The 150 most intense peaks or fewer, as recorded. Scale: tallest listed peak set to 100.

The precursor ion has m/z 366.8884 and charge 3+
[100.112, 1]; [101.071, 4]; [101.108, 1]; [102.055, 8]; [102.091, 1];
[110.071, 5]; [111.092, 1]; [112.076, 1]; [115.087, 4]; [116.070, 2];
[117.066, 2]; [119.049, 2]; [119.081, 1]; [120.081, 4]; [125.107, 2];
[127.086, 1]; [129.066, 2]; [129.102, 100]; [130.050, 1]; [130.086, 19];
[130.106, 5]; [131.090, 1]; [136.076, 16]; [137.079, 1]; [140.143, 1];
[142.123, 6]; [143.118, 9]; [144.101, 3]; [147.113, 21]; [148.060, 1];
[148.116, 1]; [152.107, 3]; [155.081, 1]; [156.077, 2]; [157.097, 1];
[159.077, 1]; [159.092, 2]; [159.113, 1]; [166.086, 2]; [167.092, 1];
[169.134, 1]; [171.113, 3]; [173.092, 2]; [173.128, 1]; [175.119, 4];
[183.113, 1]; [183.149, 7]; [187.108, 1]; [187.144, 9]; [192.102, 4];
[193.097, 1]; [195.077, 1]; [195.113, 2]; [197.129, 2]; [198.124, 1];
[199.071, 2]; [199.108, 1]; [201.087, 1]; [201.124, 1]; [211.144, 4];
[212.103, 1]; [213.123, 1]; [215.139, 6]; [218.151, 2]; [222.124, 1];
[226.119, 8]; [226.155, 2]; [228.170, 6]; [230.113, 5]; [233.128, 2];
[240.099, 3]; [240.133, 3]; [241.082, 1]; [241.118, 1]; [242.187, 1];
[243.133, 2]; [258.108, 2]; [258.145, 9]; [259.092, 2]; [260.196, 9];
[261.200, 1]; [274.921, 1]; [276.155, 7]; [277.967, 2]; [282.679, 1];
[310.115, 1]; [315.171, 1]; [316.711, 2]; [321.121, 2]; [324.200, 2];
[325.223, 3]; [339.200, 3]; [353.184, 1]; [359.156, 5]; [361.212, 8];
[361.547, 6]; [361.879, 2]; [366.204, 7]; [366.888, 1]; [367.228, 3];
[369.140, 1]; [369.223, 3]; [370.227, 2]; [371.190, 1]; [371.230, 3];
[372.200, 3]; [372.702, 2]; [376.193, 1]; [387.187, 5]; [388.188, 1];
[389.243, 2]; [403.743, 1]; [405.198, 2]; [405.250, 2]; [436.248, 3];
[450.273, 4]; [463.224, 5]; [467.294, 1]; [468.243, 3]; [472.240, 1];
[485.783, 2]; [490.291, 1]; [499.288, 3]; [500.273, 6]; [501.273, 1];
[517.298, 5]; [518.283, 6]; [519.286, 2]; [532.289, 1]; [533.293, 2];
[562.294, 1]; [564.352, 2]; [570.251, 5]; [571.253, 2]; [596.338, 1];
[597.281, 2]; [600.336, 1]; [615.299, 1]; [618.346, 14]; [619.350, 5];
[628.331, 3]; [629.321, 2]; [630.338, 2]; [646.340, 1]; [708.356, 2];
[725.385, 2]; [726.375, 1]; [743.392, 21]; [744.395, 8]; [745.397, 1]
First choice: KVKPQLEEK - 0.99
Mods: none
Calculated monoisotopic mass: 1097.6445 Da
Precursor error: -1.0 ppm
Explained intensity: 50%
Bonds covered: 8 of 8
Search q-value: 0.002
Organism: Homo sapiens
Precursor neutral mass: 1097.643 Da
Cleavage: one end was not made by the enzyme
Fragment annotation:
y1-H2O	129.102
y6	743.392
y1	147.113
y1-NH3	130.086
y2-H2O	258.145
precursor-NH3^3+	361.212
immonium E	102.055
y6 isotope	744.395
y2	276.155
y4	518.283
b2	228.170
y4-H2O	500.273
precursor-NH3^3+ isotope	361.547
y1-H2O isotope	130.106
y3-H2O	387.187
b2-NH3	211.144
immonium Q	101.071
y7^2+	436.248
int(PQL)	339.200
y5-H2O	628.331
int(PQLE)	468.243
y6^2+	372.200
int(VKP)	325.223
y8^2+	485.783
precursor-NH3^3+ 2nd isotope	361.879
y6-H2O	725.385
y4 isotope	519.286
y3	405.198
y6^2+ isotope	372.702
b5-NH3	564.352
b7-NH3^2+	403.743
precursor^3+	366.888
y1 isotope	148.116
a1	101.108
y6 2nd isotope	745.397
y1-NH3 isotope	131.090
y5	646.340
int(KPQL)	467.294
int(QLE-H2O)	353.184
y4-H2O isotope	501.273
int(QLE)	371.190
y3-H2O isotope	388.188
b5-NH3^2+	282.679

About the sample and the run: Organism: Homo sapiens. Digested with trypsin. Tandem mass spectra were obtained on Q Exactive by means of HCD fragmentation.